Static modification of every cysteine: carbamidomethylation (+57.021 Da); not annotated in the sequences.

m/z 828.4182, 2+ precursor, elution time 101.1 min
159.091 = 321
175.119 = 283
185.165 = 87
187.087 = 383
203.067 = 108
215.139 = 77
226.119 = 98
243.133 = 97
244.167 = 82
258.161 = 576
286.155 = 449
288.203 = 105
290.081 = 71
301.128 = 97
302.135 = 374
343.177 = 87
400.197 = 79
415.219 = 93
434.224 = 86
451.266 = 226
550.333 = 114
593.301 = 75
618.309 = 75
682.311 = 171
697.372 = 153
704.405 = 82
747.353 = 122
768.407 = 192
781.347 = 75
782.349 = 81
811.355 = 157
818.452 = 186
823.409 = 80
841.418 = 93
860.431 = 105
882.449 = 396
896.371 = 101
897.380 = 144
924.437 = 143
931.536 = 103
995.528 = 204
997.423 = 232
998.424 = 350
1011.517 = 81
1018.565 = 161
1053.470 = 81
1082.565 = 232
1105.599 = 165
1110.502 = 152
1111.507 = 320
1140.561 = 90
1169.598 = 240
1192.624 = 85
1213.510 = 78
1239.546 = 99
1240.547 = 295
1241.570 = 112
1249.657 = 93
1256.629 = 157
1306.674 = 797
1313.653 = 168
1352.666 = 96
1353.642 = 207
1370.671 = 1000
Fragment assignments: imm W 159.09, y(1) 175.12, a(2) 258.16, b(2) 286.16, y(2) 288.20, internal WGG 301.13, b(3) 343.18, b(4) 400.20, y(3) 451.27, y(4) 550.33, y(5) 697.37, y(6)-CH4SO 704.41, y(6) 768.41, y(7)-CH4SO 818.45, y(7) 882.45, y(8)-CH4SO 931.54, y(8) 995.53, y(9)-CH4SO 1018.57, y(9) 1082.57, y(10)-CH4SO 1105.60, y(10) 1169.60, y(11)-CH4SO 1192.62, y(12)-CH4SO 1249.66, y(11) 1256.63, y(13)-CH4SO 1306.67, y(12) 1313.65, y(13)-H2O 1352.67, y(13)-NH3 1353.64, y(13) 1370.67
Assignment: VWGGSSSLNAM[Oxidation]VYIR 99%
Modifications: oxidation on M11; Calculated monoisotopic mass: 1654.8137 Da; Precursor mass error: +4.9 ppm; Share of listed intensity explained: 59%; Bond coverage: 13 of 14; Protein's organism: Rattus norvegicus; Residues whose order the peaks leave open: V1-W2
Likely interfering peptide: VIHNEFTLGEECELETM[Oxidation]TGEK, charge 3, m/z 828.04; its peaks: y(4) 434.22, b(5) 593.30, y(6) 682.31, y(7) 811.36, b(7) 841.42, y(8) 924.44, y(9) 1053.47, b(10) 1140.56, y(10) 1213.51

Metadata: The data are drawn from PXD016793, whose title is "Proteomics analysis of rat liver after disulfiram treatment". The sample was prepared from Rattus norvegicus. Enzyme used for proteolysis: trypsin. Spectra were recorded on Q Exactive using HCD fragmentation.